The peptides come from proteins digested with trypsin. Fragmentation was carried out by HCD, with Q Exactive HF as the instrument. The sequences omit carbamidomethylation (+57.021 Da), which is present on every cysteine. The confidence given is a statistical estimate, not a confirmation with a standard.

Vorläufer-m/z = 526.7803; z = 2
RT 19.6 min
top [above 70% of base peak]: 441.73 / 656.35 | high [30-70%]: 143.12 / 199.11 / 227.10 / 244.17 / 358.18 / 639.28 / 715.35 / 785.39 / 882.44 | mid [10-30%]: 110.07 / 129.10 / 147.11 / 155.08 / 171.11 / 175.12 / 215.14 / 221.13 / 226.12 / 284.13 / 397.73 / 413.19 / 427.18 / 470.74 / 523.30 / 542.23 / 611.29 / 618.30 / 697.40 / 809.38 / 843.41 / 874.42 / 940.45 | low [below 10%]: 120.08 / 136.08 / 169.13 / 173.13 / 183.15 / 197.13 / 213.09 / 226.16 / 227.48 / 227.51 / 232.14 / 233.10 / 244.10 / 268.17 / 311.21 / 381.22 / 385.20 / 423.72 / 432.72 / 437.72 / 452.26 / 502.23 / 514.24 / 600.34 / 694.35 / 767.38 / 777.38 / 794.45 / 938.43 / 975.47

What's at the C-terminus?
It is lysine (K).

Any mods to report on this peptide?
Modifications to report: none.

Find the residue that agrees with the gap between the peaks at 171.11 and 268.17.
Observed difference: 97.06. Matching residue: proline (P). Residue mass: 97.05.

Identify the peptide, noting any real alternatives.
GLPEGFAHPK
Estimated confidence: 99%

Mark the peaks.
110.07: imm(H), 120.08: imm(F), 129.10: y1-H2O, 143.12: a2, 147.11: y1, 171.11: b2, 199.11: internal PE-CO, 226.16: y2-H2O, 227.10: internal PE, 244.17: y2, 268.17: b3, 284.13: internal PEG, 381.22: y3, 413.19: internal GFAH, 432.72: y8-H2O^2, 441.73: y8^2, 452.26: y4, 502.23: internal PEGFA, 639.28: internal PEGFAH, 656.35: y6, 767.38: y7-H2O, 785.39: y7, 882.44: y8

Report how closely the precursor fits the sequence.
The expected m/z is 526.7798, making the error +0.9 ppm.

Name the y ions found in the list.
y1, y2, y3, y4, y6, y7 and y8.

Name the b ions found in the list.
b2 and b3.

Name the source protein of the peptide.
Sulfide:quinone oxidoreductase, mitochondrial (SQOR, F1MKF8), residues 156 to 165 (not unique: other genes encoding it, 1).